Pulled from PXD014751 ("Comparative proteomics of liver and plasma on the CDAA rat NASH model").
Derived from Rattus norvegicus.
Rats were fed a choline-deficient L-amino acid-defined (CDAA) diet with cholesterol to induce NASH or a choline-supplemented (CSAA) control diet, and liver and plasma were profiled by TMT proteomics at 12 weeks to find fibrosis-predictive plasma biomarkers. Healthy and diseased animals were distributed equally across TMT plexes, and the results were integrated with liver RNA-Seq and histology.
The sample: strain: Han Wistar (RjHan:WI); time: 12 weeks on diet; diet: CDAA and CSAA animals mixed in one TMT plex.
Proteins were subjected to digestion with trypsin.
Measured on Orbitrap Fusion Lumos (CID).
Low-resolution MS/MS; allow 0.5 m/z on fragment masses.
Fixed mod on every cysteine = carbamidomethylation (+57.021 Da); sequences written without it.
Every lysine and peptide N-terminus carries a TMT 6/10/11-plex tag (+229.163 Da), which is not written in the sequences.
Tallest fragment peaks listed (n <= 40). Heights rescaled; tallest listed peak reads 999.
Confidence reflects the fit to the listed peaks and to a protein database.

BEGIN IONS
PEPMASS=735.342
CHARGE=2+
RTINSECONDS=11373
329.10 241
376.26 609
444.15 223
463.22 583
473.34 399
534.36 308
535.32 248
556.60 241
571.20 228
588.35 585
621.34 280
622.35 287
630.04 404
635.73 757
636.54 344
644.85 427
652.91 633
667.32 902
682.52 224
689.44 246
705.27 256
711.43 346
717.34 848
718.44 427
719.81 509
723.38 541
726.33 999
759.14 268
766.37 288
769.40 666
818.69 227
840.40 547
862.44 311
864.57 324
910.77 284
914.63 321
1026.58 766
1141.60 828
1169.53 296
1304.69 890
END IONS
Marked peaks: y2+ at 329.10, y3+ at 444.15, b5+ at 711.43, precursor-H2O++ at 726.33, y5+ at 759.14, b6+ at 840.40, b7+ at 1026.58, b8+ at 1141.60, y9+ at 1169.53, b9+ at 1304.69
Proposed peptide: APLAEEWDYM(+15.99)
Probability: 99%
Modified residues: oxidation on M10; Calculated mass: 1468.6747 Da; Share of listed intensity explained: 30%; Species: Rattus norvegicus; Order taken from the database: P2-E5